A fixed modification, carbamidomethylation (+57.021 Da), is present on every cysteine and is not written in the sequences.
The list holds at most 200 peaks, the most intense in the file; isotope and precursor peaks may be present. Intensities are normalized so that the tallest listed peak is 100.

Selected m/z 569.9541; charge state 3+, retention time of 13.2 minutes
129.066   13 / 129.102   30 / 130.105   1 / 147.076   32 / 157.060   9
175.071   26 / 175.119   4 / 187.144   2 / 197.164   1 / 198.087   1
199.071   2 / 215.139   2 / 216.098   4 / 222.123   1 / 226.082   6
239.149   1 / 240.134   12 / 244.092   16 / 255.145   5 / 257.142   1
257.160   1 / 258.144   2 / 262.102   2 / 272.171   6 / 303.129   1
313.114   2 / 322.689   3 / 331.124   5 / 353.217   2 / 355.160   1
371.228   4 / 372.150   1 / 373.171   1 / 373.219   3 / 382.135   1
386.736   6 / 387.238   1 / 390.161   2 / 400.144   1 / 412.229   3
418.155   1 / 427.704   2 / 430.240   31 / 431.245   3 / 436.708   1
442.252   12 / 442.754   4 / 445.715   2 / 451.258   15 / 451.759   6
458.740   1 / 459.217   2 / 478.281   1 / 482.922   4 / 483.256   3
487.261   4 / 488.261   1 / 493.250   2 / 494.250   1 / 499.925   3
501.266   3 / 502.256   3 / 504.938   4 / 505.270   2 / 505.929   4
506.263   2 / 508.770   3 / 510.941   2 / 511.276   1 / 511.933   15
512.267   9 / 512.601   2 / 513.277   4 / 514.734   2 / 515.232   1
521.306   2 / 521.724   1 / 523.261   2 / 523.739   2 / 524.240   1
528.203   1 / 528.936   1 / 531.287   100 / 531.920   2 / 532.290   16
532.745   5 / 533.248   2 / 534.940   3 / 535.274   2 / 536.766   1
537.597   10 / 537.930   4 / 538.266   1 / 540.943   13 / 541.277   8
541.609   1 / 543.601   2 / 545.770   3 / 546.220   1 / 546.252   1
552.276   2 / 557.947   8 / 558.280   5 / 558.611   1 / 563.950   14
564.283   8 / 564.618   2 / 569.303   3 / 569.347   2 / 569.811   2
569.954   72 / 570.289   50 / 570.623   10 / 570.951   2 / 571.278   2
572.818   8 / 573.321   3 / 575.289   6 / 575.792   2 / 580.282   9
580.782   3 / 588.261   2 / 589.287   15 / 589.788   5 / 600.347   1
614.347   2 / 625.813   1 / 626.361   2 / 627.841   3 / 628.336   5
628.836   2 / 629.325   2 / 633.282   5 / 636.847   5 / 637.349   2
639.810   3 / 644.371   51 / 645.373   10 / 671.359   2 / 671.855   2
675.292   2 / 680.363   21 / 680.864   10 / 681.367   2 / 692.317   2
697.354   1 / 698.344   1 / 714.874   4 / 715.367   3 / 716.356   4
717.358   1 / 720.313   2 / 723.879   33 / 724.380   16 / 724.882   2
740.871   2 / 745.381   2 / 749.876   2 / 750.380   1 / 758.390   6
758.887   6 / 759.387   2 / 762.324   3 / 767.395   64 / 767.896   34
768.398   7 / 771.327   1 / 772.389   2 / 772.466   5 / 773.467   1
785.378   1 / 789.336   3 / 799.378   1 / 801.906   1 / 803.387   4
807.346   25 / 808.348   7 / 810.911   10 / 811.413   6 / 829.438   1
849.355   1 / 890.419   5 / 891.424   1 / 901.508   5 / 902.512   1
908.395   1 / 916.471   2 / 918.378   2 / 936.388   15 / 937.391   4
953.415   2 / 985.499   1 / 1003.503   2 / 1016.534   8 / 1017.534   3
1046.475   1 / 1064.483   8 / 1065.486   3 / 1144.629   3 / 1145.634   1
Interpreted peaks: a2 (147.08), b2-H2O (157.06), b2 (175.07), y1 (175.12), internal IT-CO (187.14), internal SQ-H2O (198.09), internal IT (215.14), internal SQ (216.10), internal EK-H2O (240.13), b3-H2O (244.09), y2-NH3 (255.15), y5-H2O^2 (257.14), internal QK (257.16), internal EK (258.14), b3 (262.10), y2 (272.17), internal SSQ (303.13), y6^2 (322.69), b4-H2O (331.12), internal EKI-H2O (353.22), internal KDE-H2O (355.16), internal EKI (371.23), internal KDE (373.17), y3 (373.22), y7^2 (386.74), y7^2 iso1 (387.24), internal SSSQ (390.16), y4-H2O (412.23), b5-H2O (418.16), y4 (430.24), y4 iso1 (431.25), y8-H2O^2 (442.25), y8-H2O^2 iso1 (442.75), y8^2 (451.26), y8^2 iso1 (451.76), internal SQKD (459.22), y13^3 (482.92), y13^3 iso1 (483.26), internal KDEK (501.27), y9^2 (508.77), y14^3 (511.93), y14^3 iso1 (512.27), y14^3 iso2 (512.60), y5-H2O (513.28), b10-H2O^2 (523.74), b10-H2O^2 iso1 (524.24), y5 (531.29), y5 iso1 (532.29), b10^2 (532.75), b10^2 iso1 (533.25), y15^3 (540.94), y15^3 iso1 (541.28), y15^3 iso2 (541.61), b6-H2O (546.22), precursor-H2O^3 (563.95), precursor-H2O^3 iso1 (564.28), precursor-H2O^3 iso2 (564.62), precursor^3 (569.95), precursor^3 iso1 (570.29), precursor^3 iso2 (570.62), y10^2 (572.82), y10^2 iso1 (573.32), b11-H2O^2 (580.28), b11-H2O^2 iso1 (580.78), b11^2 (589.29), b11^2 iso1 (589.79), y6-H2O (626.36), y11-H2O^2 (627.84), y11-NH3^2 (628.34), y11-NH3^2 iso1 (628.84), y11^2 (636.85), y11^2 iso1 (637.35), b12^2 (639.81), y6 (644.37), y6 iso1 (645.37), y12-H2O^2 (671.36), y12-H2O^2 iso1 (671.86), b7-NH3 (675.29), y12^2 (680.36), y12^2 iso1 (680.86), y12^2 iso2 (681.37), b7 (692.32), y13-H2O^2 (714.87), y13^2 (723.88), y13^2 iso1 (724.38), y13^2 iso2 (724.88), y14-H2O^2 (758.39), y14-NH3^2 (758.89), y14-NH3^2 iso1 (759.39), y14^2 (767.40), y14^2 iso1 (767.90), y14^2 iso2 (768.40), y7 (772.47), y7 iso1 (773.47), b8-H2O (789.34), y15-H2O^2 (801.91), b8 (807.35), b8 iso1 (808.35), y15^2 (810.91), y15^2 iso1 (811.41), y8 (901.51), y8 iso1 (902.51), a9 (908.40), b9-H2O (918.38), b9 (936.39), b9 iso1 (937.39), y9 (1016.53), y9 iso1 (1017.53), b10-H2O (1046.48), b10 (1064.48), b10 iso1 (1065.49), y10 (1144.63), y10 iso1 (1145.63)
Call: SSSSSQKDEKITGTPR - very high
Modifications: none | Error: -1.8 ppm | Backbone bonds with an ion: 15 of 15 | Protein match: E3 ubiquitin-protein ligase RBBP6 (RBBP6, Q7Z6E9) | Neutral mass: 1706.840 Da | Order taken from the database: none

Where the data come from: Sample origin: Homo sapiens. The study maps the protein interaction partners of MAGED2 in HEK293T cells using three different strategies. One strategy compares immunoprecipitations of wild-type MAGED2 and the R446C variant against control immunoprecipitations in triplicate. Recorded for this sample: strain: HEK293T; material: cells. The protein sample was treated with trypsin for digestion. The fragments were produced by HCD.